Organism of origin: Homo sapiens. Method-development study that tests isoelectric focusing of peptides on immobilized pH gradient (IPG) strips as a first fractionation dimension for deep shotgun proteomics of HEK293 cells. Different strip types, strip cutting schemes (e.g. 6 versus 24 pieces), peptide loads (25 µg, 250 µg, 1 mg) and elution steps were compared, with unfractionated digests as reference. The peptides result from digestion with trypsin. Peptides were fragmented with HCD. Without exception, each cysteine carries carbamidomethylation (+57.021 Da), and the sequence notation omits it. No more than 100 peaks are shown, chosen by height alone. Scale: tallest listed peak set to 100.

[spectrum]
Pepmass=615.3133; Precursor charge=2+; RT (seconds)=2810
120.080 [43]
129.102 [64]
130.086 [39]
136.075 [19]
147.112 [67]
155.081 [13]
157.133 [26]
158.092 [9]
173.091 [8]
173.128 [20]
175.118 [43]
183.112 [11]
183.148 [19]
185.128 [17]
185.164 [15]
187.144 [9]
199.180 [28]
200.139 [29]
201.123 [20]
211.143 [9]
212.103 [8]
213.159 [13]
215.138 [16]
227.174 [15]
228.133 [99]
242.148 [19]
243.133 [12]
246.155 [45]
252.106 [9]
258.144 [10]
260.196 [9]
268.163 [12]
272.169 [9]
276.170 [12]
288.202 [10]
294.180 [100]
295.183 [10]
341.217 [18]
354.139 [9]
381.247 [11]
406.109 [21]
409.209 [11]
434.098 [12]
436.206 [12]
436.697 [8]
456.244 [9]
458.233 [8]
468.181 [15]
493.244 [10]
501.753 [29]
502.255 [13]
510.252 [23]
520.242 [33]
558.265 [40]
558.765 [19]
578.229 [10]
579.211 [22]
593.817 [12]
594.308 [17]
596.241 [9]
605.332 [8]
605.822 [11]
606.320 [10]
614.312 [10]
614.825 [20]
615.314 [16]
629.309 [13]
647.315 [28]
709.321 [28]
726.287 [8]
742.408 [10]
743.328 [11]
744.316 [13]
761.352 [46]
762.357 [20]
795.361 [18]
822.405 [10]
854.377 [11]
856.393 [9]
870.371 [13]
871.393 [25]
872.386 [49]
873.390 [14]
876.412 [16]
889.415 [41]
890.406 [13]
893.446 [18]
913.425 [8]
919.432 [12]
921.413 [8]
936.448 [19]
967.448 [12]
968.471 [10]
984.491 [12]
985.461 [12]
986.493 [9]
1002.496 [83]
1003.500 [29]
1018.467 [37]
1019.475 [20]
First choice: [Carbamyl]-AILQNHTDFK
Certainty: 99%
PTMs: carbamylation on the N-terminus
Chemical formula: C54H84N16O17
Error: -6.5 ppm
Matched intensity: 53%
Protein: Histone-arginine methyltransferase CARM1 (CARM1, Q86X55)
Species: Homo sapiens
Observed mass: 1228.612 Da
Order not shown by the fragments: A1-I2
Peak identities: 120.080 is imm(F) | 129.102 is y1-18 | 130.086 is y1-17 | 147.112 is y1 | 199.180 is int(IL-28) | 200.139 is a2 | 227.174 is int(IL) | 228.133 is b2 | 242.148 is int(LQ) | 252.106 is int(NH) | 276.170 is y2-18 | 294.180 is y2 | 295.183 is y2 13C | 341.217 is b3 | 354.139 is int(HTD) | 409.209 is y3 | 436.206 is y7-18^2 | 436.697 is y7-17^2 | 468.181 is int(NHTD) | 493.244 is y8-17^2 | 501.753 is y8^2 | 502.255 is y8^2 13C | 510.252 is y4 | 615.314 is p^2 | 647.315 is y5 | 761.352 is y6 | 762.357 is y6 13C | 871.393 is y7-18 | 872.386 is y7-17 | 873.390 is y7-17 13C | 889.415 is y7 | 919.432 is b8-17 | 936.448 is b8 | 984.491 is y8-18 | 985.461 is y8-17 | 1002.496 is y8 | 1003.500 is y8 13C